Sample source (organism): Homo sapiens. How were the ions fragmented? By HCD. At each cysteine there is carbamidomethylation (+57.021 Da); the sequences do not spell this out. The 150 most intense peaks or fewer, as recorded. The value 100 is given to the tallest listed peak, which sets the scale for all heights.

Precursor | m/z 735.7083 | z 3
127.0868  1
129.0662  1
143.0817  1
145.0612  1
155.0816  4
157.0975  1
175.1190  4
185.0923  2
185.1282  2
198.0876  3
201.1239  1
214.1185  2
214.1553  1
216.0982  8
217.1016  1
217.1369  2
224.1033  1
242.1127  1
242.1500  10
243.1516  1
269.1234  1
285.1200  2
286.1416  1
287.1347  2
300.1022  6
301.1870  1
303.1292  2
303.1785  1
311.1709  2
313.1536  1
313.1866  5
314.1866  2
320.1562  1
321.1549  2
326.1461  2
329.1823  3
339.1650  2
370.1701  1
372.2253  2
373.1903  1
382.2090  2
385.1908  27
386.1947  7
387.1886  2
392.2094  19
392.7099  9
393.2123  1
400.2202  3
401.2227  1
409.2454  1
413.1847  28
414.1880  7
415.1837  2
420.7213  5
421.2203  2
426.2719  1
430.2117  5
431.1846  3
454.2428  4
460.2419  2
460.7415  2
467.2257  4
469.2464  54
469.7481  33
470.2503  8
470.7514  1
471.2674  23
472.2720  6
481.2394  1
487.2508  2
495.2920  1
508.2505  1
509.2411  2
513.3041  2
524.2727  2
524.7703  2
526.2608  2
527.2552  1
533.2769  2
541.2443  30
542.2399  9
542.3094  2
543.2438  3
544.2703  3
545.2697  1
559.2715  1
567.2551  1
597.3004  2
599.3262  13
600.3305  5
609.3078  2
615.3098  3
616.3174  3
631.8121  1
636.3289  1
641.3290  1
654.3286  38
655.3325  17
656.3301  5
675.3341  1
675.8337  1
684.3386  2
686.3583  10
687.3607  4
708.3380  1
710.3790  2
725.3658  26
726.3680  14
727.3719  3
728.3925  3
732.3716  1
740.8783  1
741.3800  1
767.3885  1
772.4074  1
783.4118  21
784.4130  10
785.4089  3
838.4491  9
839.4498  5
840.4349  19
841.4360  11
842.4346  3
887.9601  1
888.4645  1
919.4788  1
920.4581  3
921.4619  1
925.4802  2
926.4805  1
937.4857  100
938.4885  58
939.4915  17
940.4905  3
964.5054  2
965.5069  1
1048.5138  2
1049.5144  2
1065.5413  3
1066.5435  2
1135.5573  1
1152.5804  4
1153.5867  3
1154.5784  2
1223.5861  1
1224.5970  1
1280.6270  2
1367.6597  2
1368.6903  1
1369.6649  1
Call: [Gln->pyro-Glu]-QGMIQLALSGASQPGPSGAPAQR
Assignment confidence: near certain
Molecular formula: C93H153N29O31S
Calculated monoisotopic mass: 2204.1008 Da
Explained intensity: 90%
Backbone bonds with an ion: 18 of 22
Protein: Reticulophagy regulator 3 (RETREG3, Q86VR2)
Protein positions: 403-425
Stretches of unproven order: Q1-M3, G10-A11, P20-A21
Assignments: 127.0868 int PG-28 | 129.0662 int GA | 145.0612 int SG | 155.0816 int PG | 157.0975 int PS-28 | 175.1190 y1 | 185.0923 int PS | 185.1282 int LA | 198.0876 int SQ-18 | 201.1239 int LS | 214.1553 int IQ-28 | 216.0982 int SQ | 217.1016 int SQ+i | 224.1033 int GPS-18 | 242.1127 int GPS | 242.1500 int IQ | 243.1516 int IQ+i | 269.1234 int ASQ-18 | 287.1347 int ASQ | 300.1022 b3 | 303.1292 int SGAS | 303.1785 y2 | 313.1536 int SQP | 313.1866 int QLA | 314.1866 int QLA+i | 329.1823 int ALSG | 339.1650 int PGPS | 370.1701 int SQPG | 373.1903 int MIQ | 385.1908 a4 | 386.1947 a4+i | 392.2094 y8(2+) | 392.7099 y8(2+)+i | 393.2123 y8(2+)+2i | 413.1847 b4 | 414.1880 b4+i | 420.7213 y9(2+) | 421.2203 y9(2+)+i | 426.2719 int IQLA | 430.2117 int GMIQ | 454.2428 y4-17 | 460.2419 y10-18(2+) | 460.7415 y10-18(2+)+i | 467.2257 int PGPSGA | 469.2464 y10(2+) | 469.7481 y10(2+)+i | 470.2503 y10(2+)+2i | 470.7514 y10(2+)+3i | 471.2674 y4 | 472.2720 y4+i | 481.2394 int PSGAPA | 524.2727 y11-18(2+) | 524.7703 y11-18(2+)+i | 533.2769 y11(2+) | 541.2443 b5 | 542.3094 y5 | 599.3262 y6 | 600.3305 y6+i | 631.8121 y14-18(2+) | 654.3286 b6 | 655.3325 b6+i | 656.3301 b6+2i | 675.3341 y15-18(2+) | 675.8337 y15-18(2+)+i | 684.3386 y15(2+) | 686.3583 y7 | 687.3607 y7+i | 708.3380 b7-17 | 725.3658 b7 | 726.3680 b7+i | 727.3719 b7+2i | 732.3716 y16-17(2+) | 740.8783 y16(2+) | 741.3800 y16(2+)+i | 767.3885 y17-18(2+) | 783.4118 y8 | 784.4130 y8+i | 838.4491 b8 | 839.4498 b8+i | 840.4349 y9 | 841.4360 y9+i | 842.4346 y9+2i | 887.9601 y19-18(2+) | 888.4645 y19-17(2+) | 919.4788 y10-18 | 920.4581 y10-17 | 921.4619 y10-17+i | 925.4802 b9 | 926.4805 b9+i | 937.4857 y10 | 938.4885 y10+i | 939.4915 y10+2i | 940.4905 y10+3i | 1048.5138 y11-17 | 1049.5144 y11-17+i | 1065.5413 y11 | 1066.5435 y11+i | 1135.5573 y12-17 | 1152.5804 y12 | 1153.5867 y12+i | 1280.6270 y14 | 1367.6597 y15